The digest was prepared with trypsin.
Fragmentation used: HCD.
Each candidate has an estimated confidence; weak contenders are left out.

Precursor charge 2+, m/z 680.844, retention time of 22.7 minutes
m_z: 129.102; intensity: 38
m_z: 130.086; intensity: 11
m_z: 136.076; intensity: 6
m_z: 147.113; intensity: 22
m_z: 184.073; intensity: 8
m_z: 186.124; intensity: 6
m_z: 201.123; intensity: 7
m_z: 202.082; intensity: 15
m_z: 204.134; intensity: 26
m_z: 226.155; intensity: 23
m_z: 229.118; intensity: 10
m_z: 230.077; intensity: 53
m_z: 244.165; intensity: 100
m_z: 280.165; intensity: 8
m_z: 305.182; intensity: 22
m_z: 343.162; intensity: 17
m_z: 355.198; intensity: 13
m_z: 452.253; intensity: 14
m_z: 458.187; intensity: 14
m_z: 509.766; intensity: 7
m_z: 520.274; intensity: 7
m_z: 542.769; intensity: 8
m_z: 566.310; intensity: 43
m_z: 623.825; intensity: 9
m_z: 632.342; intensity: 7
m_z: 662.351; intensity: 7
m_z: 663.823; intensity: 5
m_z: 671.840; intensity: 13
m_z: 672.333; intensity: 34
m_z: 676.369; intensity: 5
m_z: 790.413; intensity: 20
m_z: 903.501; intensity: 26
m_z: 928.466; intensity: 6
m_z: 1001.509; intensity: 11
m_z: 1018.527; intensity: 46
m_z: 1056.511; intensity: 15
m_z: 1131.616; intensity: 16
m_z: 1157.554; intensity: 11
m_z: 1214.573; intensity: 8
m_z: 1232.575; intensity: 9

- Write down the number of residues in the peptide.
  Number of residues: 12.

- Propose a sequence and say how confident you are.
  NDLDLNRSQTGK
Confidence: 99%

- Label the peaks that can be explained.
  147.11 y1, 204.13 y2, 305.18 y3, 520.27 y5, 676.37 y6, 790.41 y7, 903.50 y8, 452.25 y8++, 1018.53 y9, 509.77 y9++, 1131.62 y10, 566.31 y10++, 623.83 y11++, 230.08 b2, 343.16 b3, 458.19 b4, 1056.51 b9, 1157.55 b10, 1214.57 b11, 129.10 y1-H2O, 130.09 y1-NH3, 186.12 y2-H2O, 1001.51 y9-NH3, 202.08 a2, 671.84 p-H2O++, 672.33 p-NH3++, 201.12 internal-DL-CO, 229.12 internal-DL

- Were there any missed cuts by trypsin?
  Cleavage was missed after R7, for a total of 1.

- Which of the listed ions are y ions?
  y1, y2, y3, y5, y6, y7, y8, y9, y10 and y11.